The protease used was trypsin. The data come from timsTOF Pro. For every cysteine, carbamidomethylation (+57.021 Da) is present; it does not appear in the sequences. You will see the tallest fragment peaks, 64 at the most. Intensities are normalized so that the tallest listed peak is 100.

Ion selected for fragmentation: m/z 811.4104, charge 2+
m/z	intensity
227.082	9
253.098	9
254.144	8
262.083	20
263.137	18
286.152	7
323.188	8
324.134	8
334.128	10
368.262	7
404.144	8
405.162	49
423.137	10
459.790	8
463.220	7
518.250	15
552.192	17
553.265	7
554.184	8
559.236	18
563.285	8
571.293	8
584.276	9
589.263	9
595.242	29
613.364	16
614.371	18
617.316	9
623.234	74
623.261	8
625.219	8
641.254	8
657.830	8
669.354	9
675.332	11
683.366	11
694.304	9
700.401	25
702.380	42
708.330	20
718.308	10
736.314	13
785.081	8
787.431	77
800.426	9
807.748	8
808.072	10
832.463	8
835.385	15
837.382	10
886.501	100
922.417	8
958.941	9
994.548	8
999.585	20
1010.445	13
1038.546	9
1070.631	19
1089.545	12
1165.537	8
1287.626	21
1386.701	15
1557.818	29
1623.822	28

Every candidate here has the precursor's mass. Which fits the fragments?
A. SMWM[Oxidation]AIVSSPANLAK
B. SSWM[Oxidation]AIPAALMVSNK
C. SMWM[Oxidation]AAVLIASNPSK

(A)
Count the b and y ions that match: 13 for A, 0 for B and 6 for C.

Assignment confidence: secure, 99%
Assignments: 405.162: b3+ | 552.192: b4+ | 559.236: b5-CH4SO+ | 595.242: a5+ | 613.364: y6+ | 623.234: b5+ | 683.366: y7-NH3+ | 700.401: y7+ | 702.380: y13++ | 718.308: b6-H2O+ | 736.314: b6+ | 787.431: y8+ | 835.385: b7+ | 886.501: y9+ | 922.417: b8+ | 999.585: y10+ | 1070.631: y11+ | 1386.701: y13-NH3+